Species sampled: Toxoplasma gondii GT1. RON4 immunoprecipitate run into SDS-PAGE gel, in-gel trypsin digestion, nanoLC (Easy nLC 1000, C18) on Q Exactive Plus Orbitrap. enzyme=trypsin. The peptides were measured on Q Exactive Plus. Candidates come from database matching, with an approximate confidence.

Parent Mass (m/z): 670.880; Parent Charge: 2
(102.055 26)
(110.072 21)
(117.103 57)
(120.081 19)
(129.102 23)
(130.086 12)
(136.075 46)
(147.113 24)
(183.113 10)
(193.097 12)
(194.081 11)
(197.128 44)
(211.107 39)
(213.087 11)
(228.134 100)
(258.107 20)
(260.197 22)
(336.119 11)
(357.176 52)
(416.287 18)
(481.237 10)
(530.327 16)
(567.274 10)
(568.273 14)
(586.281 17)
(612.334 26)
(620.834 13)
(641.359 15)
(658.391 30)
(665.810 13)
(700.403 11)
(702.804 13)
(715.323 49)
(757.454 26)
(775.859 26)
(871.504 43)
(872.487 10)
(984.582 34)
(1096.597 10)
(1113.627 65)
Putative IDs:
  VQELNVQNGVLK (confidence 0.99)
Monoisotopic mass: 1339.7460 Da; Share of listed intensity explained: 59%; Cleavages seen: 9 of 11; Protein: Putative U2 small nuclear ribonucleoprotein family protein (TGGT1_205010, S7UUF2); Protein positions: 1220-1231; Observed mass: 1339.745 Da
Fragment annotation: 102.055 is imm(E); 129.102 is y1-H2O; 130.086 is y1-NH3; 147.113 is y1; 211.107 is b2-NH3; 228.134 is b2; 258.107 is int QE; 260.197 is y2; 357.176 is b3; 416.287 is y4; 530.327 is y5; 567.274 is b5-NH3; 612.334 is y11-H2O^2; 641.359 is y6-NH3; 658.391 is y6; 757.454 is y7; 871.504 is y8; 984.582 is y9; 1096.597 is y10-NH3; 1113.627 is y10